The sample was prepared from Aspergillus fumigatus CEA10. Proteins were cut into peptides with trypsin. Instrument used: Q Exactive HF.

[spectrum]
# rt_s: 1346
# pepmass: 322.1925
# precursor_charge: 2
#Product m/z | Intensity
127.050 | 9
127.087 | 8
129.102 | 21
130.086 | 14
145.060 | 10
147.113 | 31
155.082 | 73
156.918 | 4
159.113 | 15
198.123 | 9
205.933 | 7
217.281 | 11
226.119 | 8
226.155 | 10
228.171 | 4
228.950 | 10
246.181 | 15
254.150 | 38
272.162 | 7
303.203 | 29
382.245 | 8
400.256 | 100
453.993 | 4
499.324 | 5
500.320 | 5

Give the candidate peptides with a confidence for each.
GSVPGVK (confidence 99%)

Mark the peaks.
{"147.11": "y1", "246.18": "y2", "303.20": "y3", "400.26": "y4", "499.32": "y5", "145.06": "b2", "129.10": "y1-H2O", "130.09": "y1-NH3", "228.17": "y2-H2O", "382.25": "y4-H2O", "127.05": "b2-H2O", "226.12": "b3-H2O", "127.09": "internal PG-CO", "155.08": "internal PG", "254.15": "internal VPG"}

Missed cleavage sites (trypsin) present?
It has none.

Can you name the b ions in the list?
b2.

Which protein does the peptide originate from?
Large ribosomal subunit protein uL3 (rpl3, Q8NKF4), residues 327 to 333.

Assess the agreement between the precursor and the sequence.
By calculation the m/z is 322.1923, which means an error of +0.6 ppm.